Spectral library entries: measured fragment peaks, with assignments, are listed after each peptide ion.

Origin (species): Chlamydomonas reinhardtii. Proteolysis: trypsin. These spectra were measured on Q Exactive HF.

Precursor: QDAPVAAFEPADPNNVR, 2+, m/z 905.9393
• 154.122[2]
• 158.136[2]
• 169.133[19] internal PV-CO
• 175.118[10] y(1)
• 197.128[3] internal PV
• 213.051[4]
• 240.171[2]
• 246.155[2]
• 268.165[7] internal APV
• 274.187[2] y(2)
• 277.118[2] internal FE
• 284.124[1] internal DAP
• 290.149[1] internal AAF
• 317.192[4]
• 339.202[6] internal APVA
• 349.151[2]
• 367.160[7]
• 377.145[2]
• 395.154[21] b(4)-NH3
• 433.172[2]
• 438.236[2]
• 441.728[3] y(8)++
• 448.219[2]
• 461.166[2]
• 466.228[35]
• 476.213[2]
• 494.222[56] b(5)-NH3
• 565.260[47] b(6)-NH3
• 582.297[4]
• 590.210[3]
• 599.324[100] y(5)
• 609.297[13]
• 615.313[3] internal PVAAFE
• 636.297[19] b(7)-NH3
• 714.350[4] y(6)
• 882.440[89] y(8)
• 888.386[4]
• 993.472[5] y(9)-H2O
• 1011.483[33] y(9)
• 1158.550[41] y(10)
• 1229.586[31] y(11)
• 1300.624[29] y(12)
Probability: 99%

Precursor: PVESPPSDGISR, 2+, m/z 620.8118
• 162.300[4]
• 169.133[89] a(2)
• 170.402[4]
• 175.119[12] y(1)
• 197.128[49] b(2)
• 199.071[4]
• 213.058[54]
• 326.171[21] b(3)
• 328.307[4]
• 395.194[5] b(4)-H2O
• 413.202[13] b(4)
• 414.715[26] y(8)++
• 432.256[44] y(4)
• 440.257[5]
• 461.249[8]
• 501.683[5]
• 532.193[6]
• 571.787[16]
• 579.638[4]
• 731.366[33] y(7)
• 811.392[7] y(8)-NH3
• 828.419[100] y(8)
• 915.453[67] y(9)
• 1026.475[20] y(10)-H2O
• 1044.493[95] y(10)
• 1143.548[24]
Probability: 99%

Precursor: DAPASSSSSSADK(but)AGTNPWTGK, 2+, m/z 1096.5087
• 169.097[13] internal AP
• 204.134[12] y(2)
• 213.056[100]
• 228.273[7]
• 256.129[11] a(3)
• 284.120[9] b(3)
• 305.181[26] y(3)
• 491.259[9] y(4)
• 588.315[61] y(5)
• 702.353[18] y(6)
• 736.322[9]
• 834.989[10]
• 842.412[9] y(8)-H2O
• 860.415[34] y(8)
• 877.340[9] b(10)
• 931.452[28] y(9)
• 1003.972[20]
• 1129.592[25] y(10)
• 1244.630[16] y(11)
• 1245.575[9]
• 1576.734[23] y(15)
Probability: 90%